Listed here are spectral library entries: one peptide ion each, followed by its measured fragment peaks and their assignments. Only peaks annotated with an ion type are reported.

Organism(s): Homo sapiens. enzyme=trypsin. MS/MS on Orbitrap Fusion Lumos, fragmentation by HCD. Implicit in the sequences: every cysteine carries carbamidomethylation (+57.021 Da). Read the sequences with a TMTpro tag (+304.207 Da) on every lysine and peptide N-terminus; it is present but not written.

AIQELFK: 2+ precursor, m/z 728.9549
120.081	5	imm. F
305.214	34	cleaved tag
348.257	24	a1
371.193	7	int(IQE)
376.252	100	b1
451.320	83	y1
461.341	11	a2
489.336	65	b2
589.400	6	a3
598.389	68	y2
617.394	46	b3
711.473	47	y3
718.441	12	a4
719.949	11	precursor-H2O(2+)
720.442	10	precursor-NH3(2+)
746.437	84	b4
822.504	6	y4-H2O
831.526	12	a5
840.515	37	y4
859.521	82	b5
950.563	7	y5-H2O
951.548	14	y5-NH3
968.573	48	y5
978.594	11	a6
1006.589	49	b6
1081.657	43	y6
Estimated confidence: confident

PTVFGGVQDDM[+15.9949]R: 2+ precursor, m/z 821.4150
175.119	4	y1
258.156	17	y2-CH4SO
305.214	5	cleaved tag
322.154	11	y2
373.183	5	y3-CH4SO
437.181	3	y3
475.320	2	a2
503.315	5	b2
574.389	4	a3
584.372	2	b3-H2O
602.383	8	b3
721.457	2	a4
749.452	7	b4
789.415	100	precursor-CH4SO(2+)
806.473	2	b5
812.409	2	precursor-H2O(2+)
829.380	4	y8-CH4SO
863.495	4	b6
934.568	2	a7
962.562	5	b7
976.448	8	y9-CH4SO
1040.446	2	y9
1075.515	3	y10-CH4SO
1090.621	2	b8
1176.562	2	y11-CH4SO
1205.648	5	b9
1292.679	2	a10
1320.674	12	b10
1450.694	1	b11-NH3
Estimated confidence: confident